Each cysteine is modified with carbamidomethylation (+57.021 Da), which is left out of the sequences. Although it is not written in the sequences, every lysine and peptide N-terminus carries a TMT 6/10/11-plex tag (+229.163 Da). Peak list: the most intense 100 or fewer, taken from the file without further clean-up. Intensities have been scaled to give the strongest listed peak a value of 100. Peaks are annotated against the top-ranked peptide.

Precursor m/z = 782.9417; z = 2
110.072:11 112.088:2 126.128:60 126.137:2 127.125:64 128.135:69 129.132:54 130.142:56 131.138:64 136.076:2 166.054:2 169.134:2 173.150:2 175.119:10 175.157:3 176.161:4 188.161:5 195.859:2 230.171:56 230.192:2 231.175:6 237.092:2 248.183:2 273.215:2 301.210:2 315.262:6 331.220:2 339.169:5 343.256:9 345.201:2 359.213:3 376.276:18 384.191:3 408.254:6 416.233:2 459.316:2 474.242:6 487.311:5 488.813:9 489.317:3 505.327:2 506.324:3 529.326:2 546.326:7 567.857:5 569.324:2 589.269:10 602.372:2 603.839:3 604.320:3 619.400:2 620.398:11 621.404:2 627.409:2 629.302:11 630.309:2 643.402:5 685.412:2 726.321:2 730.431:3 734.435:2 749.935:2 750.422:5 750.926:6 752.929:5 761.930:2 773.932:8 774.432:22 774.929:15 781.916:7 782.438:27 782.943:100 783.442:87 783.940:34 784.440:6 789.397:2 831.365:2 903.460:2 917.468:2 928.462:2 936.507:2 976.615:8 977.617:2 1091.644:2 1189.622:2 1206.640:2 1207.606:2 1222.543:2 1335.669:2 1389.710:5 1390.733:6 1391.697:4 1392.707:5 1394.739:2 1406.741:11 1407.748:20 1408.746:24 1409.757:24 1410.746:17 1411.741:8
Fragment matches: 112.088 -> imm R-NH3, 126.128 -> reporter, 126.137 -> reporter, 127.125 -> reporter, 128.135 -> reporter, 129.132 -> reporter, 130.142 -> reporter, 131.138 -> reporter, 230.171 -> tag ion, 231.175 -> tag ion isotope, 331.220 -> a1, 359.213 -> b1, 376.276 -> y1, 474.242 -> b2, 488.813 -> y6++, 489.317 -> y6++ isotope, 506.324 -> y2-NH3, 546.326 -> y7++, 589.269 -> b3, 603.839 -> y8++, 620.398 -> y3, 621.404 -> y3 isotope, 773.932 -> p-H2O++, 774.432 -> p-NH3++, 774.929 -> p-NH3++ isotope, 782.943 -> p++, 783.442 -> p++ isotope, 783.940 -> p++ 2nd isotope, 784.440 -> p++ 3rd isotope, 789.397 -> b5, 928.462 -> b6-NH3, 976.615 -> y6, 977.617 -> y6 isotope, 1091.644 -> y7, 1189.622 -> b8
Hits:
1. EDDSIRPFK	99%
Elemental formula: C64[13C]8H115N15[15N]2O21 | Mass error: +1.7 ppm | Bonds covered: 6 of 8 | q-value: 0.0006 | Taxon: Homo sapiens | Precursor neutral mass: 1563.869 Da | Residues the ladder does not order: S4-I5, P7-F8

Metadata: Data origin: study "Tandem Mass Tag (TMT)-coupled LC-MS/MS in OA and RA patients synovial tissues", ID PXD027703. Species of origin: Homo sapiens. Experimental condition: run type: fraction series; material: synovial tissue; mixed groups: rheumatoid arthritis pools and osteoarthritis pools; extract: high pH reversed-phase peptide fraction. Protease for the digest: trypsin. The mass spectrometer used was Q Exactive, with HCD as the fragmentation method.